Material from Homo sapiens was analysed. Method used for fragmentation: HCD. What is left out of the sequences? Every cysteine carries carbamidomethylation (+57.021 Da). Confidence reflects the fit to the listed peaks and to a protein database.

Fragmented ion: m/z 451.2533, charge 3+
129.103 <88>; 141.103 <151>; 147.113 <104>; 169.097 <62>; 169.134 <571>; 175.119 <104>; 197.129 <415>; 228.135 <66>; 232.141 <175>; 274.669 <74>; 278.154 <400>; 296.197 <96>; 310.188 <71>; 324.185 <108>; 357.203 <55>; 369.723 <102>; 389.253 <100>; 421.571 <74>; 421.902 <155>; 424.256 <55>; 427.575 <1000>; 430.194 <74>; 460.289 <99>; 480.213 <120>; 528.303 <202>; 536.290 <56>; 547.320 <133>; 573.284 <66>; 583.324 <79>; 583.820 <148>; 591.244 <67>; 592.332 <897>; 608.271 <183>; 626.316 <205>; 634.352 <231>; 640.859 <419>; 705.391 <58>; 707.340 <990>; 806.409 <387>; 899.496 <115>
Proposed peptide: APQRPPASSATLR (confidence 99%)
Elemental formula: C57H98N20O18 | Monoisotopic mass: 1350.7368 Da | Mass error: +0.9 ppm | Explained intensity: 46% | Cleavages seen: 10 of 12 | Protein: Protocadherin-12 (PCDH12, Q9NPG4) | Position in protein: 899-911 | Neutral mass: 1350.738 Da | Order not fixed by the main ion series: T11-L12
Fragment matches: 141.10 a2 | 169.10 b2 | 175.12 y1 | 324.19 b6^2 | 389.25 y3 | 427.58 y12^3 | 460.29 y4 | 528.30 y10^2 | 547.32 y5 | 583.32 y11-H2O^2 | 583.82 y11-NH3^2 | 592.33 y11^2 | 634.35 y6 | 640.86 y12^2 | 705.39 y7 | 899.50 y9